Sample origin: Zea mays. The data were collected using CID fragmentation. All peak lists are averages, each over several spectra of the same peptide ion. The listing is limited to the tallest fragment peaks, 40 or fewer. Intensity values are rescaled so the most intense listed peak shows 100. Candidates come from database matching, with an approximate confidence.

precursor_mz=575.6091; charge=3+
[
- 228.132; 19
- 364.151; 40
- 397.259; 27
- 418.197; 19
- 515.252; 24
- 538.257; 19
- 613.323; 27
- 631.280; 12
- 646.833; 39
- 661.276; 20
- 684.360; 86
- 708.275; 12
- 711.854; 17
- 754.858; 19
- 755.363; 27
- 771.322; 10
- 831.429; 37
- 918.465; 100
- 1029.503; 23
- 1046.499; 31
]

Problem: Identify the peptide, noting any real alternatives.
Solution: DTSEFVQSFASEHLK
Conf.: confident, 99%

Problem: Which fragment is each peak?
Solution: 918.465 is y8 | 684.360 is y6 | 364.151 is int. SEF | 646.833 is y11(2+) | 831.429 is y7 | 1046.499 is y9 | 755.363 is y13(2+) M+1 | 397.259 is y3 | 613.323 is y5 | 515.252 is y9-NH3(2+) | 1029.503 is y9-NH3 | 661.276 is b6-H2O | 228.132 is int. VQ | 754.858 is y13(2+)

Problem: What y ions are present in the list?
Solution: y3, y5, y6, y7, y8, y9, y11 and y13.